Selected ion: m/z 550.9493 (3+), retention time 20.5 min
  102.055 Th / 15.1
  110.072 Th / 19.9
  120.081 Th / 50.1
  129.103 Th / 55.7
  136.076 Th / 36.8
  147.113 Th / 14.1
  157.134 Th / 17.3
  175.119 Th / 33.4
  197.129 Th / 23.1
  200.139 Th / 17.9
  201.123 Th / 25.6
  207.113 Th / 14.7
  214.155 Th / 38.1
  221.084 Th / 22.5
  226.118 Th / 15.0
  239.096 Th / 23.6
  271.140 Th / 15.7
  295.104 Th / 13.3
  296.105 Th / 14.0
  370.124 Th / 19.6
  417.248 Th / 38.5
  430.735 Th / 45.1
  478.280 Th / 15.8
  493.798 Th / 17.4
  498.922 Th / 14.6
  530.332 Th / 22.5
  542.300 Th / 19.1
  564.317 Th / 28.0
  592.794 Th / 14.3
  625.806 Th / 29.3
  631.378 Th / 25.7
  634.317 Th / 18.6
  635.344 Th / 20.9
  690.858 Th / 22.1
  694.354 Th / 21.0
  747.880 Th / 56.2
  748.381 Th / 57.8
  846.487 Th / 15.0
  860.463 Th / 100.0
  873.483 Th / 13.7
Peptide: ALEHIPDDETLLER
Certainty: good
Molecular formula: C71H115N19O26 | Calculated mass: 1649.8261 Da | Precursor error: +0.0 ppm | Cleavages seen: 6 of 13 | Protein: Uncharacterized protein (VC_1492, Q9KRZ1) | Position in protein: 1247-1260 | Neutral mass: 1649.826 Da | Residues whose order the peaks leave open: A1-H4, P6-E9, L12-E13
Labelled peaks: 102.055: Imm-E, 110.072: Imm-H, 157.134: a2, 175.119: y1, 226.118: b4 2+, 417.248: y3, 530.332: y4, 564.317: b5, 631.378: y5

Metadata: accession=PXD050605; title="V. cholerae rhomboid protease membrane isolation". Sample from Vibrio cholerae O1 biovar El Tor str. N16961. Sample conditions: strain: N16961; material: membrane fraction; fraction: gel band 10. Protease used: trypsin. Recorded on Orbitrap Fusion Lumos.